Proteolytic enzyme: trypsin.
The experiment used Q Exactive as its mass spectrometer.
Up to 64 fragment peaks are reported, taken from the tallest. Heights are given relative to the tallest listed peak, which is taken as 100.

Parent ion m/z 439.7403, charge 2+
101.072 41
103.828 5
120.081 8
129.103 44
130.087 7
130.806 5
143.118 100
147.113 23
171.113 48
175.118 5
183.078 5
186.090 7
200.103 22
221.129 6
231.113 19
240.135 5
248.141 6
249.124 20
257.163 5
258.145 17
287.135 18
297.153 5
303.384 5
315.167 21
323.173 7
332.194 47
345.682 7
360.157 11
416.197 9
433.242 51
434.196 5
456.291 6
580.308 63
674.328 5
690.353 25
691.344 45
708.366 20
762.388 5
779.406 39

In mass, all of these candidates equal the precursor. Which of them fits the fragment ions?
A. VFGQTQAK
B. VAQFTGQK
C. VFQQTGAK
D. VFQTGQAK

Answer: B

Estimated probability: 0.99
Matched peaks: 101.072: Imm-Q, 120.081: Imm-F, 129.103: y1-H2O, 130.087: y1-NH3, 143.118: a2, 147.113: y1, 171.113: b2, 200.103: internal-AQ, 221.129: internal-FT-CO, 231.113: internal-FT-H2O, 249.124: internal-FT, 257.163: y2-H2O, 258.145: y2-NH3, 287.135: internal-TGQ, 315.167: y3-NH3, 332.194: y3, 345.682: y6-H2O^2, 433.242: y4, 580.308: y5, 690.353: y6-H2O, 691.344: y6-NH3, 708.366: y6, 762.388: y7-NH3, 779.406: y7